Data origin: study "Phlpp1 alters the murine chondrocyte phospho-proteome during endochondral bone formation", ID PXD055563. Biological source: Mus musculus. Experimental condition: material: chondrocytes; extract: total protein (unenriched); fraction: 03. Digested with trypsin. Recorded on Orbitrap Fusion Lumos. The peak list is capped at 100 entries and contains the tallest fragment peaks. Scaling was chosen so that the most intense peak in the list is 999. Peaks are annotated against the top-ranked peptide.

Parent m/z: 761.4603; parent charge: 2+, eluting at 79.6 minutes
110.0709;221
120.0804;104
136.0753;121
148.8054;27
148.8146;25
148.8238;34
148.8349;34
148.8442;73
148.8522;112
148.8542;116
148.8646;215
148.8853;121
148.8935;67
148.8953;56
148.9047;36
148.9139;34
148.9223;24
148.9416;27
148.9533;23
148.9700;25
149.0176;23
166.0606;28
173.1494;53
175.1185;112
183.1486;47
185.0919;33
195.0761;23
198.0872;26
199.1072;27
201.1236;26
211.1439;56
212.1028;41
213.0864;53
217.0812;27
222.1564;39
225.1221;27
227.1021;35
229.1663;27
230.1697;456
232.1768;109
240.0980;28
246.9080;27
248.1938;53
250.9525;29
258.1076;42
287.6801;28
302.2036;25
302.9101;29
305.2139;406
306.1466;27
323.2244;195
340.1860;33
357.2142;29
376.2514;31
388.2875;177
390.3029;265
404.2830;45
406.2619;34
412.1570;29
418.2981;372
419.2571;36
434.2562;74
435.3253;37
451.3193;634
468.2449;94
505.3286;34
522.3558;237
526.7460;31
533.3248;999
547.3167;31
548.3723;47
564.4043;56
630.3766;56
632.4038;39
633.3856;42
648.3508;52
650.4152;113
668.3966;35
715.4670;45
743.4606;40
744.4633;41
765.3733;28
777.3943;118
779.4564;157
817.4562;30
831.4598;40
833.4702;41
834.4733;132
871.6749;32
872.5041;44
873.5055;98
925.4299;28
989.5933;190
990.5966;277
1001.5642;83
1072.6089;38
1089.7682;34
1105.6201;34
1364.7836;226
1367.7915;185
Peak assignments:
451.3193  y1 +K(+304.21)
522.3558  y2 +A
650.4152  y3 +Q
779.4564  y4 +E
989.5933  y6 +PL
418.2981  b1 +(+304.21)-L
533.3248  b2 +D
630.3766  b3 +P
743.4606  b4 +L
872.5041  b5 +E
632.4038  y3-H2O
633.3856  y3-NH3
390.3029  a1
505.3286  a2
715.4670  a4
340.1860  internal PLE
468.2449  internal PLEQ
305.2139  tag ion
Call: (+304.21)-LDPLEQAK(+304.21)
Posterior probability: 0.99
Mods: a TMTpro tag on the N-terminus and a TMTpro tag on K8; Formula: C56[13C]14H118N12[15N]4O20; Theoretical neutral mass: 1520.9059 Da; Precursor mass error: +0.1 ppm; Explained intensity: 41%; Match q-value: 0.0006; Protein match: Nuclear nucleic acid-binding protein C1D (C1d, O35473); Residues: 47-54; Species: Mus musculus; Measured neutral mass: 1520.906 Da